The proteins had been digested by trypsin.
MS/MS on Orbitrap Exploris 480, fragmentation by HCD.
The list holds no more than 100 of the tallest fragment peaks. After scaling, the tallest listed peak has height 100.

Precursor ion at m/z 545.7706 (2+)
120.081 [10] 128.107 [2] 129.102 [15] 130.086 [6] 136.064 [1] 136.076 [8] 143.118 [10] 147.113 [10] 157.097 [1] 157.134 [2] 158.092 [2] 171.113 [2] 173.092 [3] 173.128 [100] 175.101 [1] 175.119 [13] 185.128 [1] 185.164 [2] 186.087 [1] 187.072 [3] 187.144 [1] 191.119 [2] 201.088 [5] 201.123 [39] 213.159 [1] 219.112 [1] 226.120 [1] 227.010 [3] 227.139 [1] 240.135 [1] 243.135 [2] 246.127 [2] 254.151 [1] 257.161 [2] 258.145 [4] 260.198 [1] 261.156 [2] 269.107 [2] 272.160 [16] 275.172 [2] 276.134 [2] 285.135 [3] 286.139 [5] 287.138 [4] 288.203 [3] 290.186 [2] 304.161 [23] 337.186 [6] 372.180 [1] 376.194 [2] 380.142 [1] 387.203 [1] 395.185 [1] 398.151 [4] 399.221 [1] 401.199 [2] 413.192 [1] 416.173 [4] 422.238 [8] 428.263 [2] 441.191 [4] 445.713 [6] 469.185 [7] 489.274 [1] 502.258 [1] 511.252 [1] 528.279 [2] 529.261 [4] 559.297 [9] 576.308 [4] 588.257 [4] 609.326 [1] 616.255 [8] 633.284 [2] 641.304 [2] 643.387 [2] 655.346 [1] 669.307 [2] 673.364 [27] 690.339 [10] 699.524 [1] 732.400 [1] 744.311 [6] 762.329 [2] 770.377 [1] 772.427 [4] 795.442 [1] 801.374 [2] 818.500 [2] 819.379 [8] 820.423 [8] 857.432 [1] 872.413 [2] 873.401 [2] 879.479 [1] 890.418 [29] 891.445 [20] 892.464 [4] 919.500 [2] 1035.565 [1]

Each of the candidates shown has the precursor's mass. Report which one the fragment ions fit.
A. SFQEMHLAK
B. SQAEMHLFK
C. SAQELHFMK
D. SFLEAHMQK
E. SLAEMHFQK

Selected: E, SLAEMHFQK.

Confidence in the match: almost certain
Ions assigned: 173.128 is a2, 201.123 is b2, 890.418 is y7, 272.160 is b3, 129.102 is y1-H2O, 690.339 is y5, 120.081 is imm F, 147.113 is y1, 559.297 is y4, 819.379 is y6, 422.238 is y3, 469.185 is AEMH internal, 445.713 is y7++, 130.086 is y1-NH3, 201.088 is AE internal, 398.151 is EMH internal, 258.145 is y2-NH3, 416.173 is MHF internal, 285.135 is HF internal, 173.092 is AE-CO internal, 873.401 is y7-NH3, 269.107 is MH internal, 275.172 is y2, 801.374 is y6-H2O, 157.134 is LA-CO internal, 257.161 is y2-H2O, 276.134 is FQ internal, 669.307 is b6, 401.199 is b4, 641.304 is a6, 872.413 is y7-H2O, 413.192 is HFQ internal, 254.151 is b3-H2O, 502.258 is y8++, 185.128 is LA internal